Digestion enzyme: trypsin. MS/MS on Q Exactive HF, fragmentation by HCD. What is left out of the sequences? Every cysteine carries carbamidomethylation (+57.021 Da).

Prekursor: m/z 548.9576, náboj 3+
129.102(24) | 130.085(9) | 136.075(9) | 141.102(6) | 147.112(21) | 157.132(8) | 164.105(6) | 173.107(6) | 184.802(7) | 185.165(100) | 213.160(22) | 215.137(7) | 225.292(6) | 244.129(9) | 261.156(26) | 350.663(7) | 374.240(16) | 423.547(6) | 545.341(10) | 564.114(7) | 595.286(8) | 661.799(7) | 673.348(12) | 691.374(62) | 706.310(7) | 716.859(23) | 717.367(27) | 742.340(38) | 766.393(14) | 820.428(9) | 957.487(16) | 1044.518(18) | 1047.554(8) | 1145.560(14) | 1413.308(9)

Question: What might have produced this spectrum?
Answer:
1. IVSSITSHEPGYLNK, 99%

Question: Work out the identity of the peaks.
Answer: 147.112: y1, 261.156: y2, 374.240: y3, 691.374: y6, 820.428: y7, 957.487: y8, 1044.518: y9, 1145.560: y10, 673.348: y12++, 716.859: y13++, 766.393: y14++, 213.160: b2, 129.102: y1-H2O, 130.085: y1-NH3, 244.129: y2-NH3, 185.165: a2, 136.075: immonium Y, 717.367: y13++ isotope

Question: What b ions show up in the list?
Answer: b2.

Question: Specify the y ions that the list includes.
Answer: y1, y2, y3, y6, y7, y8, y9, y10, y12, y13 and y14.

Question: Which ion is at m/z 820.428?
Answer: The peak at m/z 820.428 belongs to y7, i.e. the last 7 residues (EPGYLNK), charge 1+.